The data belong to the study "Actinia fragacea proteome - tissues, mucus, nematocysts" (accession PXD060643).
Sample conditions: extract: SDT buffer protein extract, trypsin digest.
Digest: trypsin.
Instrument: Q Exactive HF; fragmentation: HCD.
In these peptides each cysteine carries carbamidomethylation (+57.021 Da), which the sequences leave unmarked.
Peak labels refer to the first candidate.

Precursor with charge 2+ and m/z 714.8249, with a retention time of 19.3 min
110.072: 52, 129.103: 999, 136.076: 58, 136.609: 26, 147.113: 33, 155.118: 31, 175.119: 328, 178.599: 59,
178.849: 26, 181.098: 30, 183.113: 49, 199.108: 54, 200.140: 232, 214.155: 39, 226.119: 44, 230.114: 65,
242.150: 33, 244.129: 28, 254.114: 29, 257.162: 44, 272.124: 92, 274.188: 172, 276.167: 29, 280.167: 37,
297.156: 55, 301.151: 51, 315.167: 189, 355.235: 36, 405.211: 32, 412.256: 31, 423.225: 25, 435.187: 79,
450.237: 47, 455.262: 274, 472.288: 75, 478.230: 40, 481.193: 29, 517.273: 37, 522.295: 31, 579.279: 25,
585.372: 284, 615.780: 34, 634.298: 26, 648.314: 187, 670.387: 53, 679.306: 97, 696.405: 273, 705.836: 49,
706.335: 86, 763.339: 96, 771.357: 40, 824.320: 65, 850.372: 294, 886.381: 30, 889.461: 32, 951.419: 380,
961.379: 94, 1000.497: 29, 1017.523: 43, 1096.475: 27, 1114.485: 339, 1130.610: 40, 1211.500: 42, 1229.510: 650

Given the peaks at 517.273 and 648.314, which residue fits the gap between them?
Observed difference: 131.041. Matching residue: methionine (M). Residue mass: 131.040.

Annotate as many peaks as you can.
y1 +R = 175.12 | y2 +V = 274.19 | y4 +NE = 517.27 | y5 +M = 648.31 | y6 +D = 763.34 | y7 +S = 850.37 | y8 +T = 951.42 | y9 +Y = 1114.49 | y10 +D = 1229.51 | y11++ +K = 679.31 | b2 +AK = 200.14 | b3 +D = 315.17 | b4 +Y = 478.23 | b5 +T = 579.28 | y2-NH3 = 257.16 | y9-H2O = 1096.48 | y10-H2O = 1211.50 | b2-NH3 = 183.11 | b3-H2O = 297.16 | a4 = 450.24 | internal KD = 244.13 | imm Y = 136.08

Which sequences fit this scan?
AKDYTSDMNEVR
Estimated confidence: confident, 99%

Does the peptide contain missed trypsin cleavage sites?
Missed cleavages: 1; C-terminal to K2.

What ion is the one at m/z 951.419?
m/z 951.419, ion y8, the last 8 residues (TSDMNEVR), charge 1+.

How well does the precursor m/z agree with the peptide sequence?
Referenced to the computed m/z of 714.8248, the error is +0.1 ppm.

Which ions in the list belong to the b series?
b2, b3, b4 and b5.